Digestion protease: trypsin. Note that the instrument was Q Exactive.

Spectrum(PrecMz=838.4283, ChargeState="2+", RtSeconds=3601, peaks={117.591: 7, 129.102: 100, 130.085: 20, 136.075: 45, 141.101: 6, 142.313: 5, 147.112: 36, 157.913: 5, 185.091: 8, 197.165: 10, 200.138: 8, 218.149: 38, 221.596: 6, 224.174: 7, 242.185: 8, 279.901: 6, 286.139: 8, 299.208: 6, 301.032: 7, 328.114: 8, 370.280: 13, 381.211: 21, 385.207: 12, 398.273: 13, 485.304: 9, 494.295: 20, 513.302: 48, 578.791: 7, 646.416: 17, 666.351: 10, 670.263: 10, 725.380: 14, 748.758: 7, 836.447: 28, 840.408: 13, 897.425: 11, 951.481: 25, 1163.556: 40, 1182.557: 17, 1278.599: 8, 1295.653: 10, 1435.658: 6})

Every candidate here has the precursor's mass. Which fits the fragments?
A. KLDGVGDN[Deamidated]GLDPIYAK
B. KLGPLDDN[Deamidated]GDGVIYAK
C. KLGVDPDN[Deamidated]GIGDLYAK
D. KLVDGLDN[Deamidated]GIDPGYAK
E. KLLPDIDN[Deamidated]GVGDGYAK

Which one? C, KLGVDPDN[Deamidated]GIGDLYAK. b and y ions matched in the spectrum: 9 for A, 8 for B, 17 for C, 7 for D and 5 for E.

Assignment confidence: near certain
Peaks accounted for: 129.102 y1-H2O; 130.085 y1-NH3; 136.075 Y immonium; 147.112 y1; 200.138 y2-H2O; 218.149 y2; 224.174 b2-H2O; 242.185 b2; 286.139 int(N[Deamidated]GI); 299.208 b3; 328.114 int(DPD); 370.280 a4; 381.211 y3; 385.207 int(LGVD); 398.273 b4; 485.304 a5; 494.295 y4; 513.302 b5; 666.351 y6; 725.380 b7; 836.447 y8; 840.408 b8; 897.425 b9; 951.481 y9; 1163.556 y11; 1182.557 b12; 1295.653 b13